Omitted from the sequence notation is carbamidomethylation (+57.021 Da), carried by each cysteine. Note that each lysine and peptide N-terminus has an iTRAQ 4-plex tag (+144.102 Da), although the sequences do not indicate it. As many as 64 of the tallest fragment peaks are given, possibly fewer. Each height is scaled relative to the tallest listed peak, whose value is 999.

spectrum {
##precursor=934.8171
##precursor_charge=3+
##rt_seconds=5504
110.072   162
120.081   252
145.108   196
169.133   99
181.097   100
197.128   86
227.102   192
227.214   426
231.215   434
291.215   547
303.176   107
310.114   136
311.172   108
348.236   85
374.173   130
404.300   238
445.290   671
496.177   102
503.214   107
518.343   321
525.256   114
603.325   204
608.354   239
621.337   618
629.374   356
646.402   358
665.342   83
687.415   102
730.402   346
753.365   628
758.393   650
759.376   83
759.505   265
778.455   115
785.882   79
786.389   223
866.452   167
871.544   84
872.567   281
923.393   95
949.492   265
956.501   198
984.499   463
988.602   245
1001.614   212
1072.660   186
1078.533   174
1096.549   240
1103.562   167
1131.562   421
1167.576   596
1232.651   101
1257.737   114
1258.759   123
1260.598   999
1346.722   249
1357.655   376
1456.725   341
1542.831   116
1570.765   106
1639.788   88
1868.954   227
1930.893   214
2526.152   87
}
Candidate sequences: {"FLSEHPEFEPVNCAELLQNLK": "near certain"}
Modifications: only the fixed ones
Monoisotopic mass: 2801.4302 Da
Cleavages seen: 15 of 20
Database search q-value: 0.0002
Protein: RsmB/NOP family class I SAM-dependent RNA methyltransferase (rsmB_2, A0A1D3H0M7)
Position in protein: 369-389
Organism: Neisseria gonorrhoeae
Measured neutral mass: 2801.429 Da
Ions assigned:
| m/z | ion |
|---|---|
| 291.22 | y1 |
| 404.30 | y2 |
| 518.34 | y3 |
| 646.40 | y4 |
| 872.57 | y6 |
| 1001.61 | y7 |
| 1072.66 | y8 |
| 1346.72 | y10 |
| 1542.83 | y12 |
| 621.34 | b4 |
| 758.39 | b5 |
| 984.50 | b7 |
| 1131.56 | b8 |
| 1260.60 | b9 |
| 1357.66 | b10 |
| 1456.73 | b11 |
| 1570.77 | b12 |
| 785.88 | b12++ |
| 1930.89 | b15 |
| 629.37 | y4-NH3 |
| 603.33 | b4-H2O |
| 730.40 | a5 |
| 956.50 | a7 |
| 1103.56 | a8 |
| 169.13 | int PV-CO |
| 197.13 | int PV |
| 227.10 | int PE |
| 311.17 | int PVN |
| 374.17 | int PEF |
| 503.21 | int PEFE |
| 110.07 | Imm-H |
| 120.08 | Imm-F |
| 145.11 | whole tag |

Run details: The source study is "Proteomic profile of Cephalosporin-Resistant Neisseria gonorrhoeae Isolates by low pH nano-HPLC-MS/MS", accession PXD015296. Sample: Neisseria gonorrhoeae. The study compares the whole-cell proteomes of three extended-spectrum cephalosporin-resistant Neisseria gonorrhoeae clinical isolates with the susceptible reference strain ATCC 49226 to explore resistance mechanisms. All four strains were labelled with iTRAQ 4plex, mixed, and fractionated by high-pH reversed-phase chromatography before low-pH nano-LC-MS/MS. Sample conditions: material: cells; medium: GC agar; time: 20 h growth; extract: whole-cell lysate, tryptic peptides; itraq channels: reference strain ATCC 49226 (114) and three cephalosporin-resistant clinical isolates (115, 116, 117). Protease: trypsin. Instrument | Q Exactive.